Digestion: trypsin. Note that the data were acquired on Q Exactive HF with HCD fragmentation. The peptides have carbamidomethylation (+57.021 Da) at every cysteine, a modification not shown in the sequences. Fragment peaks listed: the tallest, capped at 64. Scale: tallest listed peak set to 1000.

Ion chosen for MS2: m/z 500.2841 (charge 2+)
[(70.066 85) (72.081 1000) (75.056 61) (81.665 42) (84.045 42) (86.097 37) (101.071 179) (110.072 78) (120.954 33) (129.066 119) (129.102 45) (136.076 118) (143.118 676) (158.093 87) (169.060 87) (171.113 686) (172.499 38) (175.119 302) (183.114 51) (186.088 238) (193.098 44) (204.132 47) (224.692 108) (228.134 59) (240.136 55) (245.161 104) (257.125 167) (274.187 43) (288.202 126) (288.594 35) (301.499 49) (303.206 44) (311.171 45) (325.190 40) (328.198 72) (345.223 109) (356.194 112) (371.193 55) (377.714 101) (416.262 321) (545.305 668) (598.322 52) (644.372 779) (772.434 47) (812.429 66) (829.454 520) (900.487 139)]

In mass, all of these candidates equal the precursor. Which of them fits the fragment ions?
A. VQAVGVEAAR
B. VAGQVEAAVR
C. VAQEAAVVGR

Choice B, VAGQVEAAVR.

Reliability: 99%
Fragment ions: imm. V 72.081, imm. E-H2O 84.045, imm. Q 101.071, internal AG 129.066, a2 143.118, y1-NH3 158.093, b2 171.113, y1 175.119, internal GQ 186.088, b3 228.134, internal AGQ 257.125, y2 274.187, y3-NH3 328.198, y3 345.223, b4 356.194, internal VEAA 371.193, y7-H2O^2+ 377.714, y4 416.262, y5 545.305, y6 644.372, y7 772.434, y8-NH3 812.429, y8 829.454, y9 900.487